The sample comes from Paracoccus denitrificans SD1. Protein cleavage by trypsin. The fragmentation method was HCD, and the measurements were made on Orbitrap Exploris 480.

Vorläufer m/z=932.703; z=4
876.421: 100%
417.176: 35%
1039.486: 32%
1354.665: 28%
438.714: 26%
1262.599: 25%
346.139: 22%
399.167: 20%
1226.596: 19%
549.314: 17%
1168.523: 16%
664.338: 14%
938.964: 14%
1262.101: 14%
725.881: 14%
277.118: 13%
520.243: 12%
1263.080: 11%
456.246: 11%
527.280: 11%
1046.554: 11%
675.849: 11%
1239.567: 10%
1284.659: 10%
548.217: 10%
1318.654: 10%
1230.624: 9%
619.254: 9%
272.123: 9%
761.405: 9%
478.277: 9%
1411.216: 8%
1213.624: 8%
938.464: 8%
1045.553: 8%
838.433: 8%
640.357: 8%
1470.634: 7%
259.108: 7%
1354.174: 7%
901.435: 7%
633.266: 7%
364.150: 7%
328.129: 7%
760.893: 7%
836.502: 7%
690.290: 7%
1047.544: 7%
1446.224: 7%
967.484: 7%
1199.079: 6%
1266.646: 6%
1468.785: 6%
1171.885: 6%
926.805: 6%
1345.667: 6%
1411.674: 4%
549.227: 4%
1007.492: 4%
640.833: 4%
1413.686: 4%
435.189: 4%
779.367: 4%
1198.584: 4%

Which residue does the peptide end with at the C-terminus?
Residue: lysine (K).

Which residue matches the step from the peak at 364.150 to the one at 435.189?
The gap comes to 71.039. The residue that fits is alanine (A), residue mass 71.037.

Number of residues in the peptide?
Peptide length = 35 residues.

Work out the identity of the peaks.
478.277 -> y4+, 549.314 -> y5+ +A, 664.338 -> y6+ +D, 779.367 -> y7+ +D, 876.421 -> y8+ +P, 438.714 -> y8++, 1039.486 -> y9+ +Y, 520.243 -> y9++, 1168.523 -> y10+ +E, 1239.567 -> y11+ +A, 1226.596 -> y22++, 1262.101 -> y23++ +A, 1318.654 -> y24++ +L, 1354.174 -> y25++ +A, 1446.224 -> y27++ +AL, 1007.492 -> y28+++ +E, 277.118 -> b2+ +EF, 364.150 -> b3+ +S, 435.189 -> b4+ +A, 1345.667 -> y25-NH3++, 259.108 -> b2-H2O+, 346.139 -> b3-H2O+, 417.176 -> b4-H2O+, 548.217 -> b5-H2O+, 619.254 -> b6-H2O+, 690.290 -> b7-H2O+, 1047.544 -> b21-H2O++, 272.123 -> internal AAE, 633.266 -> internal PDDAPH, 1262.599 -> y23++ isotope

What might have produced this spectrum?
  EFSAMAAEALALAGVRPLVVDFDDAEYPDDAPHPK [high]

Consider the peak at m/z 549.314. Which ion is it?
The ion y5+ gives the peak at m/z 549.314; it corresponds to the last 5 residues (APHPK), charge 1+.

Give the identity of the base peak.
The identity of the m/z 876.421 peak is y8+: the last 8 residues (PDDAPHPK), charge 1+.

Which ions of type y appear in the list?
y4, y5, y6, y7, y8, y9, y10, y11, y22, y23, y24, y25, y27 and y28.

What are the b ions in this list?
b2, b3 and b4.